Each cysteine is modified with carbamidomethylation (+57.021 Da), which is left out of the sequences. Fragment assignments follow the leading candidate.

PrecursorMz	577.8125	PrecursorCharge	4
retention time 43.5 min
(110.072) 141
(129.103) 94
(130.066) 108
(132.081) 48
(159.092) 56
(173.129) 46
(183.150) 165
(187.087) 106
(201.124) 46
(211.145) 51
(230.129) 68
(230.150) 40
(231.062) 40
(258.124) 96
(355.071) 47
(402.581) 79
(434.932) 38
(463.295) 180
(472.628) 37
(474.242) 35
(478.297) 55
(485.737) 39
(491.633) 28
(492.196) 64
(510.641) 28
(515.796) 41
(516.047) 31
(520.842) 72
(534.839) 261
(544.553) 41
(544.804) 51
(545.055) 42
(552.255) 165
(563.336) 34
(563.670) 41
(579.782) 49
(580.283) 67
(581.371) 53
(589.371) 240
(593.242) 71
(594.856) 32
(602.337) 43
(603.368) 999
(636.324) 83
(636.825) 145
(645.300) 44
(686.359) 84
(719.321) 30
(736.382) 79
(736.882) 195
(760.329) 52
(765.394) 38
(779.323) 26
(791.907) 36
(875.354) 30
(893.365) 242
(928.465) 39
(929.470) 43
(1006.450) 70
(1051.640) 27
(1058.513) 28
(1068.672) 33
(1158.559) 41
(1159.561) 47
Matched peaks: y4 492.196, y5 593.242, y6 779.323, y8 893.365, y9 1006.450, y10^2 552.255, b8^2 478.297, b9 1068.672, b9^2 534.839, b10^2 603.368, b10^3 402.581, b11^3 434.932, b12^3 472.628, b13^3 491.633, b14^3 510.641, y2-H2O 231.062, y8-H2O 875.354, b9-NH3 1051.640, b10-NH3^2 594.856, int PL-CO 183.150, int PL 211.145, int TK 230.150, immonium H 110.072, immonium W 159.092
Peptide candidates: {"GYRRPVLLLHPLGGWTKDDD": "90%"}
Mods: none
Elemental formula: C105H162N30O29
Explained intensity: 51%
Cleavages seen: 9 of 19
From protein: Bifunctional 3'-phosphoadenosine 5'-phosphosulfate synthase 1 (PAPSS1, O43252)
Position in protein: 443-462
Protein's organism: Homo sapiens
Precursor neutral mass: 2307.221 Da
Order not shown by the fragments: G1-L8, K17-D20

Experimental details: The sample originates from Homo sapiens. Which fragmentation method? HCD.